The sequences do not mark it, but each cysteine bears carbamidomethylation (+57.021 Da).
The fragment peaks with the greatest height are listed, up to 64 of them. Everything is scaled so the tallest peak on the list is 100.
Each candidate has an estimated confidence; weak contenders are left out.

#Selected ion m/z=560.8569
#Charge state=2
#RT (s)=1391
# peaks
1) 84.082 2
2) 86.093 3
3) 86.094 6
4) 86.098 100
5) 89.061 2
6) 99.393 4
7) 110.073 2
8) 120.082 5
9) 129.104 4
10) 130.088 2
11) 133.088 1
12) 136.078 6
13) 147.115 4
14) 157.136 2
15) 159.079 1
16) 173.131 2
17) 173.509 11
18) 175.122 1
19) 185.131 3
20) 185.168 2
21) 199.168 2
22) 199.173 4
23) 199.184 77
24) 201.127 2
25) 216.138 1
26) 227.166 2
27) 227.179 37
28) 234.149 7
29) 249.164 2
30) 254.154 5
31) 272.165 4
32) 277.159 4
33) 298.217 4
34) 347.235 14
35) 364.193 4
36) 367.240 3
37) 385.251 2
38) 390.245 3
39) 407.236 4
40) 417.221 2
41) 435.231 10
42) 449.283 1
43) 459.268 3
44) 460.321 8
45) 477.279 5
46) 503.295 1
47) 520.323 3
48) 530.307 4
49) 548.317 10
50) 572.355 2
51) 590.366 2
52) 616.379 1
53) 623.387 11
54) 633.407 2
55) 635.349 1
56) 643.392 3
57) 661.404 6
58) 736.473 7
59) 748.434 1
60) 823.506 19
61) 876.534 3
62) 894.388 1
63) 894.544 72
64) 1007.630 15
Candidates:
* ILASLYILSK [0.99]
Error: +7.9 ppm
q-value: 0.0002
Source protein: Elongation factor Tu, mitochondrial (TUF1, P02992)
Observed mass: 1119.699 Da
Order not shown by the fragments: none
Interpreted peaks:
- imm(K-NH3), 84.082
- imm(L/I), 86.098
- y1-H2O, 129.104
- y1-NH3, 130.088
- imm(Y), 136.078
- y1, 147.115
- internal LA-CO, 157.136
- internal AS, 159.079
- internal SL-CO, 173.131
- internal LA, 185.131
- a2, 199.184
- internal SL, 201.127
- y2-H2O, 216.138
- b2, 227.179
- y2, 234.149
- internal LY-CO, 249.164
- internal LAS-H2O, 254.154
- internal LAS, 272.165
- internal LY, 277.159
- b3, 298.217
- y3, 347.235
- internal SLY, 364.193
- b4-H2O, 367.240
- b4, 385.251
- internal LYI, 390.245
- internal ASLY, 435.231
- y4, 460.321
- internal SLYI, 477.279
- y5, 623.387
- a6, 633.407
- b6-H2O, 643.392
- b6, 661.404
- y6, 736.473
- y7, 823.506
- y8-H2O, 876.534
- y8, 894.544
- y9, 1007.630

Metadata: The sample under study is from Saccharomyces cerevisiae. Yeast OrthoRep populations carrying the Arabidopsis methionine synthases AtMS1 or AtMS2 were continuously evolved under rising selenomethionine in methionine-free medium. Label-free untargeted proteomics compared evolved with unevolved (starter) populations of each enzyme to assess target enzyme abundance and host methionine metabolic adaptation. Conditions of this sample: method: nano C18 LC, Orbitrap Fusion DDA, label-free. Digestion was done with trypsin. Note that fragmentation was by HCD.